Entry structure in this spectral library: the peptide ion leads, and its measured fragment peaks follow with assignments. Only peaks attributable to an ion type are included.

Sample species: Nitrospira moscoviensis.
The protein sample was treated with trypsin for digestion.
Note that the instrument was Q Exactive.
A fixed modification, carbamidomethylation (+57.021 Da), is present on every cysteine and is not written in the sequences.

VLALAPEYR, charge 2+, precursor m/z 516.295
- 72.081, int 930 <imm. V>
- 84.045, int 83 <imm. E-H2O>
- 86.097, int 1000 <imm. L/I>
- 102.055, int 36 <imm. E>
- 112.087, int 35 <imm. R-NH3>
- 136.075, int 59 <imm. Y>
- 141.102, int 30 <internal AP-CO>
- 157.133, int 736 <internal LA-CO>
- 158.092, int 50 <y1-NH3>
- 169.097, int 34 <internal AP>
- 175.118, int 240 <y1>
- 185.128, int 602 <internal LA>
- 185.164, int 768 <a2>
- 213.159, int 553 <b2>
- 227.101, int 50 <internal PE>
- 256.164, int 171 <internal ALA>
- 282.641, int 80 <y4^2+>
- 284.195, int 233 <b3>
- 298.211, int 54 <internal LAL>
- 321.155, int 54 <y2-NH3>
- 338.180, int 289 <y2>
- 564.275, int 322 <y4>
- 635.311, int 227 <y5>
- 748.395, int 179 <y6>
- 819.431, int 543 <y7>
Estimated confidence: 0.99

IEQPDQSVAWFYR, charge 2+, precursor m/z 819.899
- 175.118, int 234 <y1>
- 215.138, int 529 <a2>
- 243.132, int 483 <b2>
- 341.143, int 394 <internal QPD>
- 485.249, int 255 <y3>
- 671.326, int 402 <y4>
- 689.826, int 283 <y11-H2O^2+>
- 742.365, int 284 <y5>
- 1056.520, int 372 <y8>
- 1268.602, int 1000 <y10>
Estimated confidence: 0.99